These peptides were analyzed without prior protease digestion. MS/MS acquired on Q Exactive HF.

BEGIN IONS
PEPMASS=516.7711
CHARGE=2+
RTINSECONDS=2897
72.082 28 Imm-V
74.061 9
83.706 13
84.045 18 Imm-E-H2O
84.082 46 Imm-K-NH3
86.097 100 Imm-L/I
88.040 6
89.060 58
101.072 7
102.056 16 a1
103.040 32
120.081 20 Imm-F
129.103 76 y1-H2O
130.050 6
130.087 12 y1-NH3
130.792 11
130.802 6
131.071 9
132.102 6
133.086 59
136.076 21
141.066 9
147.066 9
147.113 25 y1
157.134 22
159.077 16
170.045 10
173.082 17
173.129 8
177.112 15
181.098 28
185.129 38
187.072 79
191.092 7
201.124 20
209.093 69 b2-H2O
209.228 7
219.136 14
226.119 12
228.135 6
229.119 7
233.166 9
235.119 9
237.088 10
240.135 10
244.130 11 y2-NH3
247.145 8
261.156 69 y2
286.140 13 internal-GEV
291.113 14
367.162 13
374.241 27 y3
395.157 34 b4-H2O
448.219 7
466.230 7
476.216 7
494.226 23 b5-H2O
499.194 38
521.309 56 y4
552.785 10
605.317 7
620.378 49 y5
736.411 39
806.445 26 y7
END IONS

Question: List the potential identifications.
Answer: EPGEVFINK, probability 0.99

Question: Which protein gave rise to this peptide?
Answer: Splicing factor, proline- and glutamine-rich (SFPQ, P23246), residues 322 to 330.

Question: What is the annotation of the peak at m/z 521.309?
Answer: m/z 521.309 represents y4, namely the last 4 residues (FINK), charge 1+.

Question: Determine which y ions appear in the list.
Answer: y1, y2, y3, y4, y5 and y7.

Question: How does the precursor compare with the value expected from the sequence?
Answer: Calculation gives m/z 516.7717, hence an error of -1.1 ppm.